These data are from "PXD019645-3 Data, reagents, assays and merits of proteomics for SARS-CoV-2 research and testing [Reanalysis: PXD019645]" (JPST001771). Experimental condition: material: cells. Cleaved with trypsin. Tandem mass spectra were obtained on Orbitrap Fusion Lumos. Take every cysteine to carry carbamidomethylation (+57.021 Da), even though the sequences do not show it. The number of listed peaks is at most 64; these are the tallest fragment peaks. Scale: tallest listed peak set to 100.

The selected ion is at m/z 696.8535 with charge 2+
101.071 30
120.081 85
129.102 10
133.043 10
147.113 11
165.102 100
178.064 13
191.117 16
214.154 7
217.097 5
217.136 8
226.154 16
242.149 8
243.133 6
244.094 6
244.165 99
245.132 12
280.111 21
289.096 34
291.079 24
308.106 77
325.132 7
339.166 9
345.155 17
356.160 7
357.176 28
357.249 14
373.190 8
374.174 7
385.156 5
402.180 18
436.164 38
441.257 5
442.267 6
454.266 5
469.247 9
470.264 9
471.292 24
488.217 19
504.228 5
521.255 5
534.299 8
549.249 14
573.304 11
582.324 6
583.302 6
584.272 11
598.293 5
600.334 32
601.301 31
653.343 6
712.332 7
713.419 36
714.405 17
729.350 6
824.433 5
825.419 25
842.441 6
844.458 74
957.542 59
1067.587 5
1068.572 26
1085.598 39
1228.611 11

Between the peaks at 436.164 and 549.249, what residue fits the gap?
The two peaks differ by 113.085; this matches leucine or isoleucine (L/I), residue mass 113.084.

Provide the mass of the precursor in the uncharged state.
The expression (m/z − 1.00728) × 2 evaluates to 1391.692 Da.

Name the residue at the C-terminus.
K, lysine.

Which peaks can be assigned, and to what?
{"147.113": "y1 +K", "244.165": "y2 +P", "357.249": "y3 +L", "471.292": "y4 +N", "600.334": "y5 +E", "713.419": "y6 +I", "844.458": "y7 +M", "957.542": "y8 +L", "1085.598": "y9 +Q", "308.106": "b2 +FC", "436.164": "b3 +Q", "549.249": "b4 +L", "129.102": "y1-H2O", "226.154": "y2-H2O", "454.266": "y4-NH3", "582.324": "y5-H2O", "583.302": "y5-NH3", "1067.587": "y9-H2O", "1068.572": "y9-NH3", "534.299": "y9-H2O++", "1228.611": "y10-NH3", "280.111": "a2", "521.255": "a4", "214.154": "internal QL-CO", "217.136": "internal LM-CO", "242.149": "internal QL", "243.133": "internal IE", "244.094": "internal EN", "245.132": "internal LM", "289.096": "internal CQ", "339.166": "internal IEN-H2O", "356.160": "internal MIE-H2O", "357.176": "internal IEN", "373.190": "internal QLM", "374.174": "internal MIE", "402.180": "internal CQL", "470.264": "internal IENL", "488.217": "internal MIEN", "101.071": "Q immonium", "120.081": "F immonium", "133.043": "C(cam) immonium"}

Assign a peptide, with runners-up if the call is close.
FCQLMIENLPK
Conf.: 99%
Could also be: none

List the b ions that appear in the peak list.
b2, b3 and b4.

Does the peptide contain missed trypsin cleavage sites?
None present.

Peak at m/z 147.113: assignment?
The ion y1 accounts for m/z 147.113: the last residue (K), charge 1+.

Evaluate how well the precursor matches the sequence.
A theoretical m/z of 696.8543 puts the error at -1.2 ppm.